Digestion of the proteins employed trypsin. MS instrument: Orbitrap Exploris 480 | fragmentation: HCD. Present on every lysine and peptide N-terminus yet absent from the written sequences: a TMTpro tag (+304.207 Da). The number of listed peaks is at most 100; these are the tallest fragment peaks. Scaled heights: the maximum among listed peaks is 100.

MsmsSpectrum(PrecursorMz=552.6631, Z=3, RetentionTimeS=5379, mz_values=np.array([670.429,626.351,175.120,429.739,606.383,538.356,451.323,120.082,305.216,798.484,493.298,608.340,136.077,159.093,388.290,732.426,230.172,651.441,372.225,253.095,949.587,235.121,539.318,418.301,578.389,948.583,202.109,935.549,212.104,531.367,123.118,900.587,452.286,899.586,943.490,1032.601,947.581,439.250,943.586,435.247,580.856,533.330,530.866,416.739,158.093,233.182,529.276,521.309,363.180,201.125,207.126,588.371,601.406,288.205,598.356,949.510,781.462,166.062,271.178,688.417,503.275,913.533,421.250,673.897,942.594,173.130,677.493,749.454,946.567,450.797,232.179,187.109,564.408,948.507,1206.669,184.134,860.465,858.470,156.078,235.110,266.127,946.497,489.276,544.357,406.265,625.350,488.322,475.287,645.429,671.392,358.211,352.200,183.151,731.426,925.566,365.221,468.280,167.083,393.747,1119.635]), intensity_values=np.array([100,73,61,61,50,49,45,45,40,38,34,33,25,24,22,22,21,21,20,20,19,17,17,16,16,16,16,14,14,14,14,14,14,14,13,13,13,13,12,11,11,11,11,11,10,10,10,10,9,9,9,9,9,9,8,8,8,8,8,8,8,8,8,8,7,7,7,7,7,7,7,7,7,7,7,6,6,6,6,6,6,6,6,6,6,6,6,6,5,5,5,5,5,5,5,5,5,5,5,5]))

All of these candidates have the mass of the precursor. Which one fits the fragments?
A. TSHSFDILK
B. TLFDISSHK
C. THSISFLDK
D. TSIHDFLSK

The answer is D. Matched b and y ion counts: 5 for A, 3 for B, 5 for C and 11 for D.

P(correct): 0.99
Fragment assignments: imm. F (120.082) | intact tag (305.216) | b4++ (372.225) | b1+ (406.265) | b5++ (429.739) | y1+ (451.323) | b2-H2O+ (475.287) | b2+ (493.298) | b6++ (503.275) | y2+ (538.356) | a3+ (578.389) | b3-H2O+ (588.371) | b3+ (606.383) | y3+ (651.441) | b5+ (858.470) | y5+ (913.533)